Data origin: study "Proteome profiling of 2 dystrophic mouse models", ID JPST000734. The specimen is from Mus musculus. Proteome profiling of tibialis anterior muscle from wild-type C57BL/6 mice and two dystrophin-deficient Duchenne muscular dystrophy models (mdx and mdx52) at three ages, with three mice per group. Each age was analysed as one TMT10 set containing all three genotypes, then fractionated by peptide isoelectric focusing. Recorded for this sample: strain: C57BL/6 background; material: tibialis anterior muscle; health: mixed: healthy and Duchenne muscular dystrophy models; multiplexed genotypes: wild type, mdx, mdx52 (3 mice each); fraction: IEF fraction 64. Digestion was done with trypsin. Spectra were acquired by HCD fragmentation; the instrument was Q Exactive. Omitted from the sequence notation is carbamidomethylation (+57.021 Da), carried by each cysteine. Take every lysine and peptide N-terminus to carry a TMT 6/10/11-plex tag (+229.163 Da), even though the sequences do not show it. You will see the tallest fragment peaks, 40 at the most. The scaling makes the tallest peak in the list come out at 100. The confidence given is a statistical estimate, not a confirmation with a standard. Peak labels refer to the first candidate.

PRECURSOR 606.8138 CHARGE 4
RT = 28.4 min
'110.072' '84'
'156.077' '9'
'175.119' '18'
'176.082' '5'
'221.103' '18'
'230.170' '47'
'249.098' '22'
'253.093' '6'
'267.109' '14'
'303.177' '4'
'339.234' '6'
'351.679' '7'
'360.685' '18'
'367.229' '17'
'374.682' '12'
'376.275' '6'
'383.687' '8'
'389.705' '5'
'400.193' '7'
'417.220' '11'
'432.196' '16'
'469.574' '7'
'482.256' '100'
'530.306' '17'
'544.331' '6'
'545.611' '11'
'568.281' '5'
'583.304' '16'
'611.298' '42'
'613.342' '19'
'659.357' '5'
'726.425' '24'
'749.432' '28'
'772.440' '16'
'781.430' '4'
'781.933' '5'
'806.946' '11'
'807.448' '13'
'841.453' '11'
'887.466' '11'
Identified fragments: 110.07 H immonium | 175.12 y1+ | 230.17 whole tag | 249.10 int. EH-H2O | 253.09 int. HN(+0.98) | 267.11 int. EH | 303.18 y2+ | 339.23 a1+ | 367.23 b1+ | 374.68 b4++ | 400.19 y3-NH3+ | 417.22 y3+ | 432.20 b5++ | 469.57 b8+++ | 482.26 b2+ | 530.31 y4+ | 544.33 int. GKE | 545.61 b10+++ | 583.30 b11+++ | 611.30 b3+ | 613.34 y5-CH4SO+ | 659.36 int. N(+0.98)GKE | 726.43 y6-CH4SO+ | 749.43 y11-CH4SO++ | 781.43 y11++ | 781.93 y11++ M+1 | 841.45 y7-CH4SO+
Match: HDEHN(+0.98)GKELDLM(+15.99)INQR
Probability: 98%
Competing matches: none in contention
Mods: deamidation on N5 and oxidation on M12
Theoretical neutral mass: 2423.2269 Da
Precursor mass error: -0.3 ppm
Bonds covered: 12 of 15
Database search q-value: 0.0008
Source protein: Protein phosphatase 1 regulatory subunit 3A (Ppp1r3a, Q99MR9)
Neutral mass: 2423.226 Da
Stretches of unproven order: G6-E8, L9-D10